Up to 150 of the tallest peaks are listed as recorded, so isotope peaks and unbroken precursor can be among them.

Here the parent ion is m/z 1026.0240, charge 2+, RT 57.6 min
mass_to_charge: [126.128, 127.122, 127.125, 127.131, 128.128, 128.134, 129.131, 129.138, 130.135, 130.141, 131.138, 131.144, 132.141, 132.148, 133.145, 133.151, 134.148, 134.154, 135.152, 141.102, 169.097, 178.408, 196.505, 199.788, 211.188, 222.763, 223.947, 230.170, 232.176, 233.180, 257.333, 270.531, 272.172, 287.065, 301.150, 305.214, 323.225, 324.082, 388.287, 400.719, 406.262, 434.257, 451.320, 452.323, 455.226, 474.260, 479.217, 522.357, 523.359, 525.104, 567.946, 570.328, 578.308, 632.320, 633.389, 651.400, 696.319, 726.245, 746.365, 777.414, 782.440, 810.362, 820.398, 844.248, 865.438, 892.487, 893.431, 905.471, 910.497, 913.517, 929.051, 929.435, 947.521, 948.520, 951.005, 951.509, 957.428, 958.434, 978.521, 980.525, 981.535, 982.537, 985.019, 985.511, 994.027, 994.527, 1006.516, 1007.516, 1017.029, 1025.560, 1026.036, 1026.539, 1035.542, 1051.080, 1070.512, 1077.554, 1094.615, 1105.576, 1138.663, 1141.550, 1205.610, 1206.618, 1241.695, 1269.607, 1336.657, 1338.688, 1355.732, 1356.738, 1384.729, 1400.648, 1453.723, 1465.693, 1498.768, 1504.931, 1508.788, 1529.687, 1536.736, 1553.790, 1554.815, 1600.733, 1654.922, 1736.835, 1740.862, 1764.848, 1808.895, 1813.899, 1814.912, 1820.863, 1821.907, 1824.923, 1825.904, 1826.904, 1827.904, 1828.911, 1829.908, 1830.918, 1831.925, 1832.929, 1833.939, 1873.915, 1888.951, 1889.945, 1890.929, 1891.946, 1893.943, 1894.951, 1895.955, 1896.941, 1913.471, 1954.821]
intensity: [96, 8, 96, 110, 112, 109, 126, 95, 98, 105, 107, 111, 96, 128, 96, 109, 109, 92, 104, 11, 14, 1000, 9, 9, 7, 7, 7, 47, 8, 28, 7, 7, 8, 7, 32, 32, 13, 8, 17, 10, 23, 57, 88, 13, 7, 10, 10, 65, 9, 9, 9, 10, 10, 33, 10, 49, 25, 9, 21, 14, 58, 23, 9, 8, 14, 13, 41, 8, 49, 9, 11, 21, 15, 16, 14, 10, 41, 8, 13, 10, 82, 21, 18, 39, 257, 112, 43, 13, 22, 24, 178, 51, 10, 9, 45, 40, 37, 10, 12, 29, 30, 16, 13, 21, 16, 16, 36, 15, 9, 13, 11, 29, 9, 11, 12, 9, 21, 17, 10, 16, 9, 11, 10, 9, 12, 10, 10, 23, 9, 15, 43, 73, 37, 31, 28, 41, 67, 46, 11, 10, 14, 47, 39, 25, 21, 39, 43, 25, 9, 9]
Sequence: [TMTpro]-EM[Oxidation]DNFLAQMEAK[TMTpro]
P(correct): 0.99
Alternative assignments: none
Formula: C76[13C]14H145N17[15N]4O28S2 | Monoisotopic mass: 2050.0360 Da | Error: -1.3 ppm | Protein: DnaJ homolog subfamily C member 9 (DNAJC9, Q8WXX5) | Order not fixed by the main ion series: M2-D3
Marked peaks: {"451.320": "y1", "522.357": "y2", "651.400": "y3", "782.440": "y4", "910.497": "y5", "981.535": "y6", "1094.615": "y7", "1241.695": "y8", "1355.732": "y9", "434.257": "b1", "696.319": "b3", "810.362": "b4", "957.428": "b5", "1070.512": "b6", "1141.550": "b7", "1269.607": "b8", "1400.648": "b9", "1529.687": "b10", "1600.733": "b11", "633.389": "y3-H2O", "892.487": "y5-H2O", "1453.723": "y10-NH3", "1553.790": "y11-CH4SO", "632.320": "b3-CH4SO", "746.365": "b4-CH4SO", "893.431": "b5-CH4SO", "1006.516": "b6-CH4SO", "1077.554": "b7-CH4SO", "1205.610": "b8-CH4SO", "1336.657": "b9-CH4SO", "1465.693": "b10-CH4SO", "1536.736": "b11-CH4SO", "406.262": "a1", "929.435": "a5", "994.027": "prec-CH4SO++", "1017.029": "prec-H2O++", "305.214": "intact tag", "126.128": "reporter", "127.122": "reporter", "127.125": "reporter", "127.131": "reporter", "128.128": "reporter", "128.134": "reporter", "129.131": "reporter", "129.138": "reporter", "130.135": "reporter", "130.141": "reporter", "131.138": "reporter", "131.144": "reporter", "132.141": "reporter", "132.148": "reporter", "133.145": "reporter", "133.151": "reporter", "134.148": "reporter", "134.154": "reporter", "135.152": "reporter", "452.323": "y1 isotope", "523.359": "y2 isotope", "958.434": "b5 isotope", "982.537": "y6 isotope", "994.527": "prec-CH4SO++ isotope", "1007.516": "b6-CH4SO isotope", "1206.618": "b8-CH4SO isotope", "1356.738": "y9 isotope"}

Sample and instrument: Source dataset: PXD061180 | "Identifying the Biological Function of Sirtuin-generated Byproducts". Origin (species): Homo sapiens. Experimental condition: strain: HCT116; material: cell lysate; extract: soluble fraction after 48-58 °C heat gradient; multiplexed treatments: water control, O-acetyl-ADP-ribose, ADP-ribose, nicotinamide, NAD, AMP (1 mM each). Protease for the digest: trypsin. Peptides were fragmented with HCD and the spectra were recorded on Orbitrap Fusion Lumos.